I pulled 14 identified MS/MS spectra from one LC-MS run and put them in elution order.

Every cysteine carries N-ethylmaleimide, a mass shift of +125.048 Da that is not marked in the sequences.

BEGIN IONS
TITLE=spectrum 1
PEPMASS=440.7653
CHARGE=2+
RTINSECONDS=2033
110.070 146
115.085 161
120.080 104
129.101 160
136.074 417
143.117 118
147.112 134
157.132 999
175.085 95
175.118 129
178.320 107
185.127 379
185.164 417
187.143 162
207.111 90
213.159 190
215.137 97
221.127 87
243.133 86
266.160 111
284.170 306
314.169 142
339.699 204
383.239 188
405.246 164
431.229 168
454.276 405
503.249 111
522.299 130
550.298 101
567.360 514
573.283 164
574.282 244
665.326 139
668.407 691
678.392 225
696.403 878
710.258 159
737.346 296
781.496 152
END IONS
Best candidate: ALEIAVHK
ID confidence: very strong
Not ruled out: nothing close
Mass error: -2.0 ppm
Residues the ladder does not order: none
Annotated peaks: 147.112 (y1), 284.170 (y2), 383.239 (y3), 454.276 (y4), 567.360 (y5), 696.403 (y6), 405.246 (y7++), 185.127 (b2), 314.169 (b3), 129.101 (y1-H2O), 266.160 (y2-H2O), 678.392 (y6-H2O), 339.699 (y6-H2O++), 157.132 (a2), 215.137 (internal LE-CO), 243.133 (internal LE), 110.070 (H immonium)

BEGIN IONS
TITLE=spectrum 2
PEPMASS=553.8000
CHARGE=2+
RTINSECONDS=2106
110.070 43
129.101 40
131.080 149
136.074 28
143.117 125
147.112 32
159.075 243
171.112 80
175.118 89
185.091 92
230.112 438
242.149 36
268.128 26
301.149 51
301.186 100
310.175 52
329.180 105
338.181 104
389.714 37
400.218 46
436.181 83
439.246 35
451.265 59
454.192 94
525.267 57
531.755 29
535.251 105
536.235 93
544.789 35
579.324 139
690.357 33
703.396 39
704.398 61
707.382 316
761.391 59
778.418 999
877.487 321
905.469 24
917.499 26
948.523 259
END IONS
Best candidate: SAAVAQQLYR
ID confidence: very strong
Not ruled out: nothing close
Mass error: -2.3 ppm
Residues the ladder does not order: S1-A2
Annotated peaks: 175.118 (y1), 338.181 (y2), 451.265 (y3), 579.324 (y4), 707.382 (y5), 778.418 (y6), 389.714 (y6++), 877.487 (y7), 439.246 (y7++), 948.523 (y8), 159.075 (b2), 230.112 (b3), 329.180 (b4), 400.218 (b5), 690.357 (y5-NH3), 761.391 (y6-NH3), 131.080 (a2), 301.186 (a4), 544.789 (precursor-H2O++), 143.117 (internal AV-CO), 171.112 (internal AV), 242.149 (internal QL), 136.074 (Y immonium)

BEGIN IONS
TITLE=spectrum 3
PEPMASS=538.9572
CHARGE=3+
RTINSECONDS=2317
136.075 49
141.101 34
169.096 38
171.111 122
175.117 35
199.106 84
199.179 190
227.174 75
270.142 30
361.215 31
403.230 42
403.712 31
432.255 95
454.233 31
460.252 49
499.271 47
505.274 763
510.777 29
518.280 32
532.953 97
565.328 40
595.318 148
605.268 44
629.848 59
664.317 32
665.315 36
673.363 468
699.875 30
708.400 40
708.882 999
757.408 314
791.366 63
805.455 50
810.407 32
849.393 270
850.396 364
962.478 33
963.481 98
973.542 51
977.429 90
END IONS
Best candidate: TPASERPAPLYASVR
ID confidence: very strong
Not ruled out: nothing close
Mass error: -1.7 ppm
Residues the ladder does not order: P7-A8, S13-V14
Annotated peaks: 175.117 (y1), 361.215 (y3), 432.255 (y4), 595.318 (y5), 708.400 (y6), 805.455 (y7), 403.230 (y7++), 973.542 (y9), 565.328 (y10++), 629.848 (y11++), 673.363 (y12++), 708.882 (y13++), 757.408 (y14++), 505.274 (y14+++), 199.106 (b2), 270.142 (b3), 810.407 (b8), 454.233 (b9++), 510.777 (b10++), 699.875 (y13-H2O++), 171.111 (a2), 532.953 (precursor-H2O+++), 141.101 (internal PA-CO), 169.096 (internal PA), 136.075 (Y immonium)

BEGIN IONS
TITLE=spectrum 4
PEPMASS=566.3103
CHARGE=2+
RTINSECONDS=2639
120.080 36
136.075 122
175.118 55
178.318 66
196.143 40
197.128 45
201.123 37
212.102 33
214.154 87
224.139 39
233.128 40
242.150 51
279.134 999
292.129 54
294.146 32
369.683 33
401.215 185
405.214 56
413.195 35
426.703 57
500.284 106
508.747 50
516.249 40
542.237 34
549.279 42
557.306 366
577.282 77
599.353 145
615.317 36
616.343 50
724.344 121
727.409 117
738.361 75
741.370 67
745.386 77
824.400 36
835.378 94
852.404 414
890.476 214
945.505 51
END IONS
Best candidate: QLYQVVPER
ID confidence: very strong
Not ruled out: nothing close
Mass error: -2.1 ppm
Residues the ladder does not order: Q1-L2, P7-E8
Annotated peaks: 175.118 (y1), 401.215 (y3), 500.284 (y4), 599.353 (y5), 727.409 (y6), 890.476 (y7), 242.150 (b2), 405.214 (b3), 224.139 (b2-H2O), 516.249 (b4-NH3), 615.317 (b5-NH3), 214.154 (a2), 557.306 (precursor-H2O++), 136.075 (Y immonium)

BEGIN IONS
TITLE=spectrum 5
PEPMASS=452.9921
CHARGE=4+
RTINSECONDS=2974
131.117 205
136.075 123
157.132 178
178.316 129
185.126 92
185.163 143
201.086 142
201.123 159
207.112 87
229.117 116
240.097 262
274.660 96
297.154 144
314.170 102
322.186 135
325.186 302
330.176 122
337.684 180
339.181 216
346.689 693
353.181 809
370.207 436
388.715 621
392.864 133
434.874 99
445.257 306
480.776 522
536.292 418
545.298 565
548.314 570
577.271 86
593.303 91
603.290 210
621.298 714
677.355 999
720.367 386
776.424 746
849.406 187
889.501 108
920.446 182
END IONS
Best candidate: AYRETVEAIVESTRGK
ID confidence: strong
Not ruled out: nothing close
Mass error: -1.9 ppm
Residues the ladder does not order: A1-T5, S12-K16
Annotated peaks: 548.314 (y5), 274.660 (y5++), 677.355 (y6), 339.181 (y6++), 776.424 (y7), 388.715 (y7++), 889.501 (y8), 445.257 (y8++), 480.776 (y9++), 545.298 (y10++), 621.298 (b5), 720.367 (b6), 849.406 (b7), 920.446 (b8), 330.176 (y6-H2O++), 536.292 (y10-H2O++), 603.290 (b5-H2O), 207.112 (a2), 593.303 (a5), 157.132 (internal AI-CO), 185.126 (internal AI), 201.086 (internal EA), 201.123 (internal TV), 229.117 (internal VE), 314.170 (internal EAI), 136.075 (Y immonium)

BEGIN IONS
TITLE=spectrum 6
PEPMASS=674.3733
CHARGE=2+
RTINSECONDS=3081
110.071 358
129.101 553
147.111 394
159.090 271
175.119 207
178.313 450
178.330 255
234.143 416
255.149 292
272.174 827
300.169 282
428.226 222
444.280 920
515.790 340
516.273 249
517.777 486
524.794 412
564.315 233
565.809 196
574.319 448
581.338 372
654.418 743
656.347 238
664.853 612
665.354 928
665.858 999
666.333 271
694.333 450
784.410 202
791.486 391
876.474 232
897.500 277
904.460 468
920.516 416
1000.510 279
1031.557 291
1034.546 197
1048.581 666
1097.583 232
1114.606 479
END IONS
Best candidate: WLQEHPLPLSK
ID confidence: very strong
Not ruled out: nothing close
Mass error: -1.9 ppm
Residues the ladder does not order: P6-L7, P8-L9
Annotated peaks: 147.111 (y1), 234.143 (y2), 444.280 (y4), 654.418 (y6), 791.486 (y7), 920.516 (y8), 1048.581 (y9), 524.794 (y9++), 581.338 (y10++), 300.169 (b2), 428.226 (b3), 694.333 (b5), 904.460 (b7), 1114.606 (b9), 129.101 (y1-H2O), 1031.557 (y9-NH3), 515.790 (y9-H2O++), 516.273 (y9-NH3++), 1097.583 (b9-NH3), 272.174 (a2), 666.333 (a5), 876.474 (a7), 665.858 (precursor-NH3++), 110.071 (H immonium), 159.090 (W immonium)

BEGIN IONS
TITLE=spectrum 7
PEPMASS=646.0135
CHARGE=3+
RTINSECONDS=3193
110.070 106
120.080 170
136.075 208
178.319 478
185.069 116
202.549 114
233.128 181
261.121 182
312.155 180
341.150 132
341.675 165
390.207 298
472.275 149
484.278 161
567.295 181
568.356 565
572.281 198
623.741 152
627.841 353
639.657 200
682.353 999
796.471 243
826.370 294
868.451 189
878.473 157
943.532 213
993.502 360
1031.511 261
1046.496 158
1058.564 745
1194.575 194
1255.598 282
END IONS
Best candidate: VRAEPEPVDFDLPRPAK
ID confidence: strong
Not ruled out: nothing close
Mass error: -1.4 ppm
Residues the ladder does not order: V1-E6, P13-K17
Annotated peaks: 568.356 (y5), 796.471 (y7), 943.532 (y8), 472.275 (y8++), 1058.564 (y9), 627.841 (y11++), 682.353 (b6), 341.675 (b6++), 390.207 (b7++), 878.473 (b8), 993.502 (b9), 1255.598 (b11), 120.080 (b2-NH3++), 312.155 (internal PVD)

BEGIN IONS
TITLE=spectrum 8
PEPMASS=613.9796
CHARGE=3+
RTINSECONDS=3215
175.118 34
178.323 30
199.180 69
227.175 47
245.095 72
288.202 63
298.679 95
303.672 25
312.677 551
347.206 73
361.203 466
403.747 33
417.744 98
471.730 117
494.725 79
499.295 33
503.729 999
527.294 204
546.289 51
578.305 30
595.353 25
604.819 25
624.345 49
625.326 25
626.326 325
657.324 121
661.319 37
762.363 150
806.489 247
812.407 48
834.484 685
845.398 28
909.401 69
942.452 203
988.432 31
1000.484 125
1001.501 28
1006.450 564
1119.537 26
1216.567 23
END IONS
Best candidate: AREGLPPLPM(+15.99)TDEEIR
ID confidence: very strong
Not ruled out: nothing close
Mass error: -1.5 ppm
Residues the ladder does not order: A1-L5
Annotated peaks: 175.118 (y1), 288.202 (y2), 546.289 (y4), 661.319 (y5), 762.363 (y6), 909.401 (y7), 1006.450 (y8), 503.729 (y8++), 1119.537 (y9), 657.324 (y11++), 527.294 (b5), 624.345 (b6), 312.677 (b6++), 361.203 (b7++), 834.484 (b8), 417.744 (b8++), 845.398 (y7-CH4SO), 942.452 (y8-CH4SO), 988.432 (y8-H2O), 471.730 (y8-CH4SO++), 494.725 (y8-H2O++), 625.326 (y11-CH4SO++), 303.672 (b6-H2O++), 499.295 (a5), 806.489 (a8), 245.095 (internal PM(+15.99))

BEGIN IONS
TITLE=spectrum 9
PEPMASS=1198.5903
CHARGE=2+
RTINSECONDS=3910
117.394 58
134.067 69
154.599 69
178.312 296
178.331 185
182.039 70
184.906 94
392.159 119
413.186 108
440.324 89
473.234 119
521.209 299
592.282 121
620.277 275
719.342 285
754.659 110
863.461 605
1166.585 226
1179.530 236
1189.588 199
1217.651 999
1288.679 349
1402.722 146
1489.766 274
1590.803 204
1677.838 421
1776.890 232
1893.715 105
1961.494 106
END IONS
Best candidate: M(+15.99)PFEVVSTSNAPSAVGPYSQAIK
ID confidence: strong
Not ruled out: nothing close
Mass error: -2.9 ppm
Residues the ladder does not order: M1-F3, P12-V15, G16-K23
Annotated peaks: 863.461 (y8), 1217.651 (y12), 1288.679 (y13), 1402.722 (y14), 1489.766 (y15), 1590.803 (y16), 1677.838 (y17), 1776.890 (y18), 392.159 (b3), 521.209 (b4), 620.277 (b5), 719.342 (b6), 1179.530 (b11), 592.282 (a5), 1166.585 (precursor-CH4SO++), 1189.588 (precursor-H2O++), 473.234 (internal PFEV)

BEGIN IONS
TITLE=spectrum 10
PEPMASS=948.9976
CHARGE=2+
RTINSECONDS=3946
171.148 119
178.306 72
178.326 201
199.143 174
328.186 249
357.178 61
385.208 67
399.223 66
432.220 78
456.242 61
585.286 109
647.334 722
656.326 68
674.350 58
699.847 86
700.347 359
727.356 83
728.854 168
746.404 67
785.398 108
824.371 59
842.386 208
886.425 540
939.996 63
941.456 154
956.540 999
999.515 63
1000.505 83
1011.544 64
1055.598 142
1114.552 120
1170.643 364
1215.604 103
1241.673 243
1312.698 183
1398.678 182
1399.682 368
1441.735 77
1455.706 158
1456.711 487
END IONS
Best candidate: LGVDAEAADVPLVPASSSAK
ID confidence: strong
Not ruled out: nothing close
Mass error: -1.8 ppm
Residues the ladder does not order: L1-D4, P11-L12, P14-K20
Annotated peaks: 647.334 (y7), 746.404 (y8), 956.540 (y10), 1055.598 (y11), 1170.643 (y12), 1241.673 (y13), 1312.698 (y14), 1441.735 (y15), 385.208 (b4), 456.242 (b5), 585.286 (b6), 656.326 (b7), 727.356 (b8), 842.386 (b9), 941.456 (b10), 824.371 (b9-H2O), 939.996 (precursor-H2O++), 357.178 (internal AADV)

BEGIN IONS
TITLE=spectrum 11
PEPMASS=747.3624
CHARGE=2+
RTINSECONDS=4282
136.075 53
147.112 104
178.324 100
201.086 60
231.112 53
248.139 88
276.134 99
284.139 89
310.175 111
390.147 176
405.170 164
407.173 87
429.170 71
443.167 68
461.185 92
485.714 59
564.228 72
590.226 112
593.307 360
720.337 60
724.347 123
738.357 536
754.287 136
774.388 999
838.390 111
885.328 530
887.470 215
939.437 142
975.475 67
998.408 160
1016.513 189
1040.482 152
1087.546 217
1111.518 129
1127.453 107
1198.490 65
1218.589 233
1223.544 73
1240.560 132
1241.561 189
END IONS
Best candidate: QFMAELPSGPFNR
ID confidence: strong
Not ruled out: nothing close
Mass error: -2.0 ppm
Residues the ladder does not order: Q1-F2, P7-R13
Annotated peaks: 774.388 (y7), 887.470 (y8), 1016.513 (y9), 1087.546 (y10), 1218.589 (y11), 276.134 (b2), 407.173 (b3), 720.337 (b6), 390.147 (b3-NH3), 461.185 (b4-NH3), 590.226 (b5-NH3), 1040.482 (b10-H2O), 248.139 (a2), 738.357 (precursor-H2O++), 201.086 (internal AE)

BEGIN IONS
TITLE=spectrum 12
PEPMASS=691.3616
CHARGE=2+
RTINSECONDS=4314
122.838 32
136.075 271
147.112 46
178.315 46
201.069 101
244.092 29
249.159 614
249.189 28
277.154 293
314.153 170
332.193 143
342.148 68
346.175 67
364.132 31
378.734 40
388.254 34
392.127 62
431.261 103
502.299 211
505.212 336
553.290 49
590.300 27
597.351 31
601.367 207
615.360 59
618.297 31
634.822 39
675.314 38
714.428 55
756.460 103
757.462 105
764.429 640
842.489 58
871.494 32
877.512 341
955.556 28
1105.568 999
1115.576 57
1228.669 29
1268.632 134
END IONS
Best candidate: LYCIYVAVGQK
ID confidence: very strong
Not ruled out: nothing close
Mass error: -1.8 ppm
Residues the ladder does not order: G9-Q10
Annotated peaks: 147.112 (y1), 332.193 (y3), 431.261 (y4), 502.299 (y5), 601.367 (y6), 764.429 (y7), 877.512 (y8), 1105.568 (y9), 553.290 (y9++), 1268.632 (y10), 634.822 (y10++), 277.154 (b2), 505.212 (b3), 618.297 (b4), 249.159 (a2), 590.300 (a4), 314.153 (internal CI-CO), 342.148 (internal CI), 364.132 (internal YC-CO), 392.127 (internal YC), 136.075 (Y immonium)
Probable co-eluting peptide: RFPLTVQLDQDPATVGALK (3+, m/z 690.38): 388.254 (y4), 615.360 (b5), 714.428 (b6), 756.460 (y8), 842.489 (b7)

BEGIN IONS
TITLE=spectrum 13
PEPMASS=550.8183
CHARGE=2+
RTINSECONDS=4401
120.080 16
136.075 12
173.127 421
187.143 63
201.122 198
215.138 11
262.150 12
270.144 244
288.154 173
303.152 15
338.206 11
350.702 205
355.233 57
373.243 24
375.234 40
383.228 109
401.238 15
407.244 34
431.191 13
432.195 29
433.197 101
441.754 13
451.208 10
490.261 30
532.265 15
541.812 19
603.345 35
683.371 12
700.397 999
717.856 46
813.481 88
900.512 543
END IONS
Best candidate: ISSLPGSSKPK
ID confidence: strong
Not ruled out: nothing close
Mass error: -1.5 ppm
Residues the ladder does not order: I1-S2, G6-K11
Annotated peaks: 603.345 (y6), 700.397 (y7), 350.702 (y7++), 813.481 (y8), 407.244 (y8++), 900.512 (y9), 201.122 (b2), 288.154 (b3), 401.238 (b4), 355.233 (y3-NH3), 683.371 (y7-NH3), 441.754 (y9-H2O++), 270.144 (b3-H2O), 383.228 (b4-H2O), 173.127 (a2), 373.243 (a4), 541.812 (precursor-H2O++)

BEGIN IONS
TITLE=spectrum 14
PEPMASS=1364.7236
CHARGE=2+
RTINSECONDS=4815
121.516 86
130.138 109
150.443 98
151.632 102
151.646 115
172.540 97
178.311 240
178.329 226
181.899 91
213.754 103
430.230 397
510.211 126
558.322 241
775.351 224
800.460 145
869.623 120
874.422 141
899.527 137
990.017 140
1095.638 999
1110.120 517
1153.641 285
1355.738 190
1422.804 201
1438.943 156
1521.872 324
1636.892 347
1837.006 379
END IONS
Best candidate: SSTFSPSVVSIDVNNVPVVEIKPDAK
ID confidence: strong
Not ruled out: nothing close
Mass error: -0.2 ppm
Residues the ladder does not order: S1-F4, P6-V9, S10-I11, N14-V16, P17-V18, E20-I21, P23-K26
Annotated peaks: 430.230 (y4), 558.322 (y5), 800.460 (y7), 899.527 (y8), 1095.638 (y10), 1422.804 (y13), 1521.872 (y14), 1636.892 (y15), 1837.006 (y17), 1110.120 (y21++), 1153.641 (y22++), 510.211 (b5), 775.351 (b8-H2O), 874.422 (b9-H2O), 1355.738 (precursor-H2O++)

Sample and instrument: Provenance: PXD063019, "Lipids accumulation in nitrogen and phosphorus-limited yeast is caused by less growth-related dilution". The study's record names Yarrowia lipolytica and Rhodotorula toruloides. Conditions of this sample: strain: IFO0880; material: cells; method: label-free data-dependent acquisition, Orbitrap Fusion Lumos. For digestion, trypsin was used. Fragmentation method: HCD.